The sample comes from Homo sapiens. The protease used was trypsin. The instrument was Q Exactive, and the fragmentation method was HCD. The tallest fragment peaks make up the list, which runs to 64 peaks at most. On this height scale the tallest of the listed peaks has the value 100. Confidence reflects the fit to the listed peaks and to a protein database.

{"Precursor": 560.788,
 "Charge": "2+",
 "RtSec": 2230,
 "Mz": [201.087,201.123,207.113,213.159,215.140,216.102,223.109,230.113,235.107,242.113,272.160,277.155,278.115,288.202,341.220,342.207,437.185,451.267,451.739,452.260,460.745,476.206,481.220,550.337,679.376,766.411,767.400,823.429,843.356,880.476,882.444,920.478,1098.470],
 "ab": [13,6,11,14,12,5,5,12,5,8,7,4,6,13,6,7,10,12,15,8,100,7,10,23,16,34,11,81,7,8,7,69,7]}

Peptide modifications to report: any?
No modifications to list.

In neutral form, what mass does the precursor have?
1119.561 Da [(m/z − 1.00728) × 2].

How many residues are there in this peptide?
It contains 10 residues.

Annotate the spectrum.
y2 (288.202); y3 (451.267); y4 (550.337); y5 (679.376); y6 (766.411); y7 (823.429); y8 (920.478); y8^2+ (460.745); b2 (201.087); y8-H2O^2+ (451.739); PGS internal (242.113); YL internal (277.155)

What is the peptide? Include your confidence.
AEPGSEVYLR (0.99)

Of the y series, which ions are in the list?
y2, y3, y4, y5, y6, y7 and y8.

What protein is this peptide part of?
Glycogen debranching enzyme (AGL, P35573), residues 472 to 481.

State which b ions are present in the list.
b2.